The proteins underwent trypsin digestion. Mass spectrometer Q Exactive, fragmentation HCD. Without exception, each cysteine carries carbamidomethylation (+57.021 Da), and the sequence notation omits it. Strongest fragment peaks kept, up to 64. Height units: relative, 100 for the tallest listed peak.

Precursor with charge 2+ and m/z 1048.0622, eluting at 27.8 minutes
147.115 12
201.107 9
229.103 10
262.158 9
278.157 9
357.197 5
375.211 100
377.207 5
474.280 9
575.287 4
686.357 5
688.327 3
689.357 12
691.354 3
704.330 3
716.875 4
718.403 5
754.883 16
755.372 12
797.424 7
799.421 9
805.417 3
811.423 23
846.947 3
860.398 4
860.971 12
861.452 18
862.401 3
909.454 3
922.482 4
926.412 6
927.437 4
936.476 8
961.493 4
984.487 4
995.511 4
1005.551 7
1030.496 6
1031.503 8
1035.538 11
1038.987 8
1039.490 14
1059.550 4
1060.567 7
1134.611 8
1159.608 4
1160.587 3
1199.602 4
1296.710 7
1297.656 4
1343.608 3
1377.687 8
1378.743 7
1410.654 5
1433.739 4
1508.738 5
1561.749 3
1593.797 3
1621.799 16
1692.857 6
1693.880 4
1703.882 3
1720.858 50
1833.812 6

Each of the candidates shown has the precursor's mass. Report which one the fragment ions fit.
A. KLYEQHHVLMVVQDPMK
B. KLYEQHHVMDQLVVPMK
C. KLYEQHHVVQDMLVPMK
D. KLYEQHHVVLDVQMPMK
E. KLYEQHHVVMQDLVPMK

C, peptide KLYEQHHVVQDMLVPMK.

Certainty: 0.99
Ion assignments:
| m/z | ion |
|---|---|
| 147.115 | y1 |
| 201.107 | internal PM-CO |
| 229.103 | internal PM |
| 278.157 | y2 |
| 357.197 | y3-H2O |
| 375.211 | y3 |
| 474.280 | y4 |
| 689.357 | b11(2+) |
| 718.403 | y6 |
| 754.883 | b12(2+) |
| 799.421 | b6 |
| 811.423 | b13(2+) |
| 936.476 | b7 |
| 961.493 | y8 |
| 1035.538 | b8 |
| 1060.567 | y9 |
| 1134.611 | b9 |
| 1159.608 | y10 |
| 1296.710 | y11 |
| 1377.687 | b11 |
| 1433.739 | y12 |
| 1508.738 | b12 |
| 1621.799 | b13 |
| 1703.882 | b14-NH3 |
| 1720.858 | b14 |